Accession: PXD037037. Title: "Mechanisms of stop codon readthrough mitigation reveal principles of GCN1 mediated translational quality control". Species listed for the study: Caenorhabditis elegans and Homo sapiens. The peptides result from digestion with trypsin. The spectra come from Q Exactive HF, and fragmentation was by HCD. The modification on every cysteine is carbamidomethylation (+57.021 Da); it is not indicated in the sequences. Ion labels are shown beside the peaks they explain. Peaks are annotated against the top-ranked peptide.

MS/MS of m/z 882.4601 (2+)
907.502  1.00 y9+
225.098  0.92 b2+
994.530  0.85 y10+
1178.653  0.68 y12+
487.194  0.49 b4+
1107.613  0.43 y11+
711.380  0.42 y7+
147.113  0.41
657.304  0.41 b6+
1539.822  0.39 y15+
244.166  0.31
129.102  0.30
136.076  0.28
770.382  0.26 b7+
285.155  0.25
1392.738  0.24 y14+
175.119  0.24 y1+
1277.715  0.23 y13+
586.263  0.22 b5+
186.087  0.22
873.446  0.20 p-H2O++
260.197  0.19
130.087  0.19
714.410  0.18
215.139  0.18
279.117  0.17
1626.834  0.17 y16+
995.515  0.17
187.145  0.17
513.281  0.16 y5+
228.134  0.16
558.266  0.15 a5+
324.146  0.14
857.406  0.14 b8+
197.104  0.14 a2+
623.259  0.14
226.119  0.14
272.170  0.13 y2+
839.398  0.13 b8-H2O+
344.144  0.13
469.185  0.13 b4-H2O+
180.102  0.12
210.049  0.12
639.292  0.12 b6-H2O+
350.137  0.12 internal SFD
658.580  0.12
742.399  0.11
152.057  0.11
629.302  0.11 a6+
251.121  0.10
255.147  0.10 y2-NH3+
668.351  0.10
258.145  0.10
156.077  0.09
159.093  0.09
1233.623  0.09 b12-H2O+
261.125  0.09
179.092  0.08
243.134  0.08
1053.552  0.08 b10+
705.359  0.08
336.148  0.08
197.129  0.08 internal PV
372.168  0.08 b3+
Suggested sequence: HSFDVALSPVPTPGSPR [almost certain]
Molecular formula: C79H122N22O24; Precursor error: +3.1 ppm; Share of listed intensity explained: 63%; Bonds covered: 12 of 16; Species: Caenorhabditis elegans; Measured neutral mass: 1762.906 Da; Order taken from the database: P9-V10, P11-T12, P13-S15